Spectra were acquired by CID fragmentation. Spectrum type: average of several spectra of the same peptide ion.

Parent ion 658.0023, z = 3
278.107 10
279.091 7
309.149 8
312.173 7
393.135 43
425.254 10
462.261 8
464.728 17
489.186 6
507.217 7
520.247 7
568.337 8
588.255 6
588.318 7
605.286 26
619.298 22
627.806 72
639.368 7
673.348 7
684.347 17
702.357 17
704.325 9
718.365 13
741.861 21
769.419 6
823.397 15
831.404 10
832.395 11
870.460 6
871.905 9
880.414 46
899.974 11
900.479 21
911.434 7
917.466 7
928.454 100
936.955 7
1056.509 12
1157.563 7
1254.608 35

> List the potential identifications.
VINYDLPTQPENYLHR
Probability correct: 99%

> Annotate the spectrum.
928.454,y7
627.806,y10++
880.414,y14++
393.135,internal-NYD
1254.608,y10
605.286,b5
619.298,y10-NH3++
741.861,y12++
464.728,y7++
702.357,y5
684.347,y11++
823.397,y13++
718.365,b6
1056.509,y8
425.254,y3
831.404,y6
278.107,internal-NY
871.905,y14-NH3++
936.955,y15++
312.173,y2
520.247,y8-NH3++
911.434,y7-NH3
279.091,internal-YD
588.318,y4
1157.563,y9
588.255,b5-NH3

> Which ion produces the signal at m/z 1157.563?
m/z 1157.563 is due to y9, that is, the last 9 residues (TQPENYLHR), charge 1+.

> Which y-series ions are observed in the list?
y2, y3, y4, y5, y6, y7, y8, y9, y10, y11, y12, y13, y14 and y15.

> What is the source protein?
Eukaryotic initiation factor 4A (Q41741), residues 348 to 363.

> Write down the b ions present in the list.
b5 and b6.